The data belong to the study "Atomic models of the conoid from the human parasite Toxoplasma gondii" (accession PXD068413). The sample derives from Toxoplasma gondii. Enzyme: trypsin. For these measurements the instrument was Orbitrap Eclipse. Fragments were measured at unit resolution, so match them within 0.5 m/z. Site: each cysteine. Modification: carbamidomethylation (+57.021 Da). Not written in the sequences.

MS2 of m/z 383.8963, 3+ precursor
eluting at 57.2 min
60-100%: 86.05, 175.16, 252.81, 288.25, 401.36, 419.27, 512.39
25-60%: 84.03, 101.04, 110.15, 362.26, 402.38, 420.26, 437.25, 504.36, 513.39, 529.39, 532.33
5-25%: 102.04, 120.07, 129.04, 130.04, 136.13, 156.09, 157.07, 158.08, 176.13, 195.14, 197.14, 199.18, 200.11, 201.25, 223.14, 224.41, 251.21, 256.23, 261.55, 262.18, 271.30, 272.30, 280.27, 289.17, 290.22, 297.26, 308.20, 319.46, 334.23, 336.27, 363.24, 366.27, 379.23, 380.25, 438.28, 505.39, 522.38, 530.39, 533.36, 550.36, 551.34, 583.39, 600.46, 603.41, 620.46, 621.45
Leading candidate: ELHGLAQLLR (confidence 99%)
Modified residues: none
Calculated mass: 1148.6666 Da
Matched intensity: 48%
Cleavages seen: 7 of 9
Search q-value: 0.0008
Protein match: Uncharacterized protein (TGME49_246950, A0A125YMK0)
Protein positions: 180-189
Order not shown by the fragments: E1-H3
Annotation: {"86.05": "imm(L/I)", "110.15": "imm(H)", "175.16": "y1", "288.25": "y2", "362.26": "b3-H2O", "363.24": "b3-H2O isotope", "380.25": "b3", "401.36": "y3", "402.38": "y3 isotope", "419.27": "b4-H2O", "420.26": "b4-H2O isotope", "437.25": "b4", "438.28": "b4 isotope", "529.39": "y4", "550.36": "b5", "551.34": "b5 isotope", "600.46": "y5", "603.41": "b6-H2O", "621.45": "b6"}